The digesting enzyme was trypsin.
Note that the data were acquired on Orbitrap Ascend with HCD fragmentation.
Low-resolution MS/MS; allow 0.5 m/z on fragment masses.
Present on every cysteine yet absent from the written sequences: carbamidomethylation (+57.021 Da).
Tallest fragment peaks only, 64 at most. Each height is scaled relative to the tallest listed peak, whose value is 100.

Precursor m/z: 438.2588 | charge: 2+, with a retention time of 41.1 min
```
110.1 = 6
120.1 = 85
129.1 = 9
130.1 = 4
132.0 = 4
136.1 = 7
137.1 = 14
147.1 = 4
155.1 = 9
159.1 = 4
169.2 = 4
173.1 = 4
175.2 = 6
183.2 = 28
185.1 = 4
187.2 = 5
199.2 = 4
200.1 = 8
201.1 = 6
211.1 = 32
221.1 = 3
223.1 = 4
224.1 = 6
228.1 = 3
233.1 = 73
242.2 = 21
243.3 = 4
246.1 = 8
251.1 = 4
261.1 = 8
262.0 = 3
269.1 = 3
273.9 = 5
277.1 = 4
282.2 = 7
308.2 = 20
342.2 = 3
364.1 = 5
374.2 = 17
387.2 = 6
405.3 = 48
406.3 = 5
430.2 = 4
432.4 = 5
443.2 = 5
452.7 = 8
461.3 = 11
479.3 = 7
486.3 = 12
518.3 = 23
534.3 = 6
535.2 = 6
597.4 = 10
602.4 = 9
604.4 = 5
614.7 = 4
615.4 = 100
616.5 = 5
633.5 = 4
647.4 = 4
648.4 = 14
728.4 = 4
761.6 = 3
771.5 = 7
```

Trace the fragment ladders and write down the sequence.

Given a precursor m/z of 438.2588 and a charge of 2+, the neutral mass equals 874.503 Da.

y series read C-terminus first; origin at water plus a proton (19.018):
y 155.1: +136.1 = a stretch that the mass alone does not identify
y 242.2: +87.1 = S
y 405.3: +163.1 = Y
y 518.3: +113.0 = L/I
y 615.4: +97.1 = P
y 728.4: +113.0 = L/I
Intact peptide (MH+) less the final y ion: 147.1 = F

These singly charged ions give only part of the sequence: FLPLYS[gap 136.1]. L = Leu or Ile.

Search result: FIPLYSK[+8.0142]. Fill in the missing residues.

136.1 Da is K[+8.0142], whose residues add up to 136.109.
The whole peptide comes to 874.504 Da, against 874.503 measured.

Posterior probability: 0.99
Explained peaks:
136.1  imm(Y)
137.1  y1-H2O
155.1  y1
224.1  y2-H2O
233.1  a2
242.2  y2
261.1  b2
308.2  y5 2+
387.2  y3-H2O
405.3  y3
406.3  y3 13C
518.3  y4
597.4  y5-H2O
615.4  y5
728.4  y6